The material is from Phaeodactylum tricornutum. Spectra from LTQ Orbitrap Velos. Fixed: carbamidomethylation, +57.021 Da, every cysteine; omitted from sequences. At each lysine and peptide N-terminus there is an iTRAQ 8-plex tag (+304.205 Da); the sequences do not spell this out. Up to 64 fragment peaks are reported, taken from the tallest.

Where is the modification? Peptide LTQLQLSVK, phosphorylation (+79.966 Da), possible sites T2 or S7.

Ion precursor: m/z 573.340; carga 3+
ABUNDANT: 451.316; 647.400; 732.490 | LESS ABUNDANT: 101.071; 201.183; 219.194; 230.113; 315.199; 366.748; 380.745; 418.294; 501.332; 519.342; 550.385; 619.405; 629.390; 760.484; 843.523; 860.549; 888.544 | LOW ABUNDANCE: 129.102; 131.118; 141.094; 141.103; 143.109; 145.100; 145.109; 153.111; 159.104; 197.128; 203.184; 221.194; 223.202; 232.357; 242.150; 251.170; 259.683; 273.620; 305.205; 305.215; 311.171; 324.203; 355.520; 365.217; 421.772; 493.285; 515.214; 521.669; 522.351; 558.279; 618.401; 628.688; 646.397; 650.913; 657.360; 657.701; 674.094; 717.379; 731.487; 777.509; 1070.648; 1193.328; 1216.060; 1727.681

What is seen for b3 at 647.400, b4 at 760.484 and b5 at 888.544 fits S7 and does not fit T2. The position is S7, as in LTQLQLS[+79.9663]VK.

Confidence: 0.99
What each peak is:
b3 647.400
y1 451.316
y4-H3PO4 732.490
b4 760.484
a3 619.405
b1 418.294
b5 888.544
b2 519.342
Q immonium 101.071
y2 550.385
y5-H3PO4 860.549
b2-H2O 501.332
y4-H3PO4(2+) 366.748
b3-H2O 629.390
internal TQ 230.113
y3 717.379
internal QL 242.150
b7-H3PO4 1070.648
cleaved tag 305.215